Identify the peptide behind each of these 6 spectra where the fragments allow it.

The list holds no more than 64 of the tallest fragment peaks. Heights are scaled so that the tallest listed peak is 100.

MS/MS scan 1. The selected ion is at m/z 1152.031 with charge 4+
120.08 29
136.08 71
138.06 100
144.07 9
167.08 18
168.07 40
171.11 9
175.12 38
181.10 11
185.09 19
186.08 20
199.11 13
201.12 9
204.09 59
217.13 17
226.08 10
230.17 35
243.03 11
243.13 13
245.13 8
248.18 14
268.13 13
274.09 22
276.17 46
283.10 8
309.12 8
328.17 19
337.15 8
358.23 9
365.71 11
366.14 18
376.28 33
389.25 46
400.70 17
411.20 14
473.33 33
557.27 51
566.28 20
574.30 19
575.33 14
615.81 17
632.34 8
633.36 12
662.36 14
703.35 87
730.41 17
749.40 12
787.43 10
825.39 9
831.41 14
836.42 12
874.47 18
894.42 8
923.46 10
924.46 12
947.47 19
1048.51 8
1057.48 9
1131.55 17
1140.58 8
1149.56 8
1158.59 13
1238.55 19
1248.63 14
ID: no reliable match
Precursor neutral mass: 4604.095 Da

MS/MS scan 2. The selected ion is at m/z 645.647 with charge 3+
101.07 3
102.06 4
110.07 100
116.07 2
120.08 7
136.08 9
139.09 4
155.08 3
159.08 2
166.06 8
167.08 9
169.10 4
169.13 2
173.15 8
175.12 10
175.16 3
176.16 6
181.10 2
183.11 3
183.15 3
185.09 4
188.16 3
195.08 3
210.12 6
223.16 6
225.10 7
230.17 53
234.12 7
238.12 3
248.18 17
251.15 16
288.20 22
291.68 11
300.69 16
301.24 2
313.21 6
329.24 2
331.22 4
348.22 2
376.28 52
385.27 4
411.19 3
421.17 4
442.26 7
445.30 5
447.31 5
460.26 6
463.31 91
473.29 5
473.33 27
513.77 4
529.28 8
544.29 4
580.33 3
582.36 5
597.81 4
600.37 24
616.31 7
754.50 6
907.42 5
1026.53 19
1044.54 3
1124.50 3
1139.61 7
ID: [+229.1629]-TES[+79.9663]SLS[+79.9663]LDIHSK[+229.1629]
How sure: moderate
Not ruled out: [+229.1629]-TESS[+79.9663]LS[+79.9663]LDIHSK[+229.1629] [very weak]
Organism: Homo sapiens; Precursor neutral mass: 1933.919 Da
Peak annotations (first sequence): 376.28 [y1 +K[+229.1629]] | 463.31 [y2 +S] | 600.37 [y3 +H] | 300.69 [y3++] | 331.22 [b1 +[+229.1629]-T] | 460.26 [b2 +E] | 445.30 [y2-H2O] | 223.16 [y2-H2O++] | 582.36 [y3-H2O] | 291.68 [y3-H2O++] | 348.22 [y4-H2O++] | 529.28 [b3-H3PO4] | 616.31 [b4-H3PO4] | 1124.50 [b8-H3PO4] | 225.10 [internal HS] | 251.15 [internal IH] | 102.06 [imm. E] | 110.07 [imm. H] | 230.17 [tag ion]

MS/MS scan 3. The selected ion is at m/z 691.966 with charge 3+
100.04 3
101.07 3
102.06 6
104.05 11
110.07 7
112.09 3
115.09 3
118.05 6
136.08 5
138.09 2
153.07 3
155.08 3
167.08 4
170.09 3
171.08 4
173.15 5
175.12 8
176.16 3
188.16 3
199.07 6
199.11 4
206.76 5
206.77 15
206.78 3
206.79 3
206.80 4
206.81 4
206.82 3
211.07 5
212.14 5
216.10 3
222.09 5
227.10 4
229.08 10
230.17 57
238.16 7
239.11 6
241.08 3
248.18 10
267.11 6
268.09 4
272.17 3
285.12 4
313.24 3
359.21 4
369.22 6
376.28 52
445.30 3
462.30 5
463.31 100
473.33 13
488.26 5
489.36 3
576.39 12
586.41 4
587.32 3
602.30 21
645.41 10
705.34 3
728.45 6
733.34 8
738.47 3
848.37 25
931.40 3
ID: [+229.1629]-EENMDTS[+79.9663]NTS[+79.9663]ISK[+229.1629]
How sure: weak
Not ruled out: [+229.1629]-EENMDTSNT[+79.9663]S[+79.9663]ISK[+229.1629] [very weak]; [+229.1629]-EENMDT[+79.9663]SNTS[+79.9663]ISK[+229.1629] [very weak]; [+229.1629]-EENMDTS[+79.9663]NT[+79.9663]SISK[+229.1629] [very weak]
Organism: Homo sapiens; Precursor neutral mass: 2072.876 Da
Peak annotations (first sequence): 376.28 [y1 +K[+229.1629]] | 463.31 [y2 +S] | 576.39 [y3 +I] | 359.21 [b1 +[+229.1629]-E] | 488.26 [b2 +E] | 602.30 [b3 +N] | 733.34 [b4 +M] | 848.37 [b5 +D] | 445.30 [y2-H2O] | 645.41 [y4-H3PO4] | 931.40 [b6-H2O] | 705.34 [a4] | 216.10 [internal NT] | 102.06 [imm. E] | 104.05 [imm. M] | 230.17 [tag ion]

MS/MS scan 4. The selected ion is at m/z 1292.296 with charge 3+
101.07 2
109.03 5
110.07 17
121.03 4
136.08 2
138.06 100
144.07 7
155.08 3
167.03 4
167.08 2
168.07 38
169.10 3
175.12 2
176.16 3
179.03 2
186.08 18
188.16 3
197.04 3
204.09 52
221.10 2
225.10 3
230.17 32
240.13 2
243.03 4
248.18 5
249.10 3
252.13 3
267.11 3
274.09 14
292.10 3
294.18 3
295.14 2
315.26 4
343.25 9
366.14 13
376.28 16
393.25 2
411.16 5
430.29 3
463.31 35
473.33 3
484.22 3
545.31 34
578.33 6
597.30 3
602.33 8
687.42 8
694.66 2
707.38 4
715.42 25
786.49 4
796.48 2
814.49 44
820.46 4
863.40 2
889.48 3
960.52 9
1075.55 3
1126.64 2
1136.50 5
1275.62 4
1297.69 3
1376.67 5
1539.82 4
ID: no reliable match
Precursor neutral mass: 3873.866 Da

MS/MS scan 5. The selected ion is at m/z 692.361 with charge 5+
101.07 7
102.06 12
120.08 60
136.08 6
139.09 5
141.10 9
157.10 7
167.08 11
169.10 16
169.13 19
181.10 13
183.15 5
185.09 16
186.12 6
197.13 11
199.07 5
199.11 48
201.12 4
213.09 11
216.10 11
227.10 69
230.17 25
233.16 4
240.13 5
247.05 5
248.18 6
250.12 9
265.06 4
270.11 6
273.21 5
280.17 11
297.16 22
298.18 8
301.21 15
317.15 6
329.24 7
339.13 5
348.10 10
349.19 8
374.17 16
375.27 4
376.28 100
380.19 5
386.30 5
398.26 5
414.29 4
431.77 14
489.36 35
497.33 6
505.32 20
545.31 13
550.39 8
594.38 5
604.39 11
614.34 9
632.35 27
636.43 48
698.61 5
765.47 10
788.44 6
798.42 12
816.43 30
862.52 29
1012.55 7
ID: unassigned
Precursor neutral mass: 3456.769 Da

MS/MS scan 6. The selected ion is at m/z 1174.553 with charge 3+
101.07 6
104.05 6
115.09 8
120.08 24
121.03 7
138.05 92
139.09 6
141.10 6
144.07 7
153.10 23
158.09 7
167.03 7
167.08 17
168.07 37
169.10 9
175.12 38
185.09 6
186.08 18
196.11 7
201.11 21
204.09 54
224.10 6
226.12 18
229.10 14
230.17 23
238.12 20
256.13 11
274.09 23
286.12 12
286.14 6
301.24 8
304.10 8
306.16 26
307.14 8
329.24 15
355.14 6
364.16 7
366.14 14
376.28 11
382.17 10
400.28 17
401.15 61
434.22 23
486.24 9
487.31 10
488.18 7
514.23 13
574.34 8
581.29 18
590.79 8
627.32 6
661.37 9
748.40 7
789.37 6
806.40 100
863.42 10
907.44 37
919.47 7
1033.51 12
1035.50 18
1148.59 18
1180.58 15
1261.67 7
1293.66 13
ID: unknown
Precursor neutral mass: 3520.637 Da

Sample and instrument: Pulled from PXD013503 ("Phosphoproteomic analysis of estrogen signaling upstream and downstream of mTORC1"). The sample is from Homo sapiens. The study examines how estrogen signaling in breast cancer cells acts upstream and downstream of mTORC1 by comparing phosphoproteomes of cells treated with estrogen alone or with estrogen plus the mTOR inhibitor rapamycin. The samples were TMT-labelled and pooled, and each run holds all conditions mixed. Instrument for these spectra: Q Exactive.